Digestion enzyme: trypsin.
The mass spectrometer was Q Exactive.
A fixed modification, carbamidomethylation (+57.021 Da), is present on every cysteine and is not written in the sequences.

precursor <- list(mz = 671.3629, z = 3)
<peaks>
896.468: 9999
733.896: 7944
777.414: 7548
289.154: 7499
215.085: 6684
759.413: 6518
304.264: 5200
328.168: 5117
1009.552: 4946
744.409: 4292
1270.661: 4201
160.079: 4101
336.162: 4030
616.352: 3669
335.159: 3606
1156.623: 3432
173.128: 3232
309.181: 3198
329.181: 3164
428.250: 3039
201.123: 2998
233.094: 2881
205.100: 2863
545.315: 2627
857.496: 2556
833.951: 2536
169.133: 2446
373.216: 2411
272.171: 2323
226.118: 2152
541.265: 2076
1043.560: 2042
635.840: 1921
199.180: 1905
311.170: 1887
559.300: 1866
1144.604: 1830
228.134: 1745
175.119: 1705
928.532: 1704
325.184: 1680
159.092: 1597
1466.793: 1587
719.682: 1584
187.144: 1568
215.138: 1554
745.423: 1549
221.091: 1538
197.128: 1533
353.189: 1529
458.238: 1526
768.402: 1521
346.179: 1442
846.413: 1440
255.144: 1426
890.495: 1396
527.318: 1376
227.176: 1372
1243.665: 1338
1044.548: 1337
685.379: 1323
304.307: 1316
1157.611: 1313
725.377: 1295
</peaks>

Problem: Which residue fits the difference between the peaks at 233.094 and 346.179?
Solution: The match is leucine or isoleucine (L/I): gap 113.085, residue mass 113.084.

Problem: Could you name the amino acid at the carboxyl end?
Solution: Arginine, written R.

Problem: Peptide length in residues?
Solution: Number of residues: 17.

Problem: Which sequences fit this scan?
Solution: MTILSPVNFLHSLWTPR
ID confidence: 0.99

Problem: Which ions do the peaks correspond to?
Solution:
159.09 → Imm-W
169.13 → internal PV-28
173.13 → internal LS-28
175.12 → y1
187.14 → internal TI-28
197.13 → internal PV
199.18 → internal IL-28
201.12 → internal LS
205.10 → a2
215.09 → b2-18
215.14 → internal TI
227.18 → internal IL
233.09 → b2
255.14 → y2-17
272.17 → y2
311.17 → internal PVN
328.17 → b3-18
346.18 → b3
373.22 → y3
458.24 → internal PVNF
559.30 → y4
635.84 → y10^2
685.38 → y11^2
725.38 → y12-17^2
733.90 → y12^2
759.41 → y6
768.40 → y13-18^2
777.41 → y13^2
833.95 → y14^2
890.50 → y15^2
896.47 → y7
1009.55 → y8
1156.62 → y9
1270.66 → y10
1466.79 → y12

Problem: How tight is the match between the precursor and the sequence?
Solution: Calculated m/z 671.3644 implies an error of -2.2 ppm.